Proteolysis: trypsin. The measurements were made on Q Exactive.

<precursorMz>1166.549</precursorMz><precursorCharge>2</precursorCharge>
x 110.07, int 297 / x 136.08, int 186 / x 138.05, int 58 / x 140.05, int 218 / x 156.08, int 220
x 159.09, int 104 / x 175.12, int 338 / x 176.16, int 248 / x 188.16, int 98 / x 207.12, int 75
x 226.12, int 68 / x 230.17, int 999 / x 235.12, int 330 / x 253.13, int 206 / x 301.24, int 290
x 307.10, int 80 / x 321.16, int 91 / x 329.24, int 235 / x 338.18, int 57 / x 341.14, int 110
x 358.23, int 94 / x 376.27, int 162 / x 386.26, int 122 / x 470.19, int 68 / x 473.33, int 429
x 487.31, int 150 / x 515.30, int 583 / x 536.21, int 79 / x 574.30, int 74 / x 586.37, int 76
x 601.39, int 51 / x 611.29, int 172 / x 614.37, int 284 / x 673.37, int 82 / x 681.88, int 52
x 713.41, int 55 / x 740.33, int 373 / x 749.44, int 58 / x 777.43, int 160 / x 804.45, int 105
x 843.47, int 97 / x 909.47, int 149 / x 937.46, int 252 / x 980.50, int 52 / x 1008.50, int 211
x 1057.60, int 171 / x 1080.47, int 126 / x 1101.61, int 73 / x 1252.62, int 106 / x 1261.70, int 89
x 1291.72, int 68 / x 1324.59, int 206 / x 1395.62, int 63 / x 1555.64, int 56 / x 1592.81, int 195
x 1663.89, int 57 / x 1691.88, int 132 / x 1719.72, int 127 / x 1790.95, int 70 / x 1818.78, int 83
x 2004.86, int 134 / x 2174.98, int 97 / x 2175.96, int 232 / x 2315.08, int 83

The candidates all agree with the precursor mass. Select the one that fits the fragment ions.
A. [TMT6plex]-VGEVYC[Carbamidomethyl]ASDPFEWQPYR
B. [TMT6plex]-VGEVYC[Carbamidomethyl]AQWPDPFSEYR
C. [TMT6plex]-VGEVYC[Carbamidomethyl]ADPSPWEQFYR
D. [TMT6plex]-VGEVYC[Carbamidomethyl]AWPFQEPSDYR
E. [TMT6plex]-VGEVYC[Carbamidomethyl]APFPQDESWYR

E

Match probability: 0.99
Peak identities: imm Y (136.08), imm W (159.09), y1 (175.12), tag ion (230.17), a1 (301.24), y2-NH3 (321.16), b1 (329.24), y2 (338.18), internal PQD (341.14), b2 (386.26), internal PQDE (470.19), a3 (487.31), b3 (515.30), a4 (586.37), y4 (611.29), b4 (614.37), y5 (740.33), a5 (749.44), b5 (777.43), a6 (909.47), b6 (937.46), a7 (980.50), b7 (1008.50), y8 (1080.47), b9 (1252.62), y10 (1324.59), y11 (1395.62), y12 (1555.64)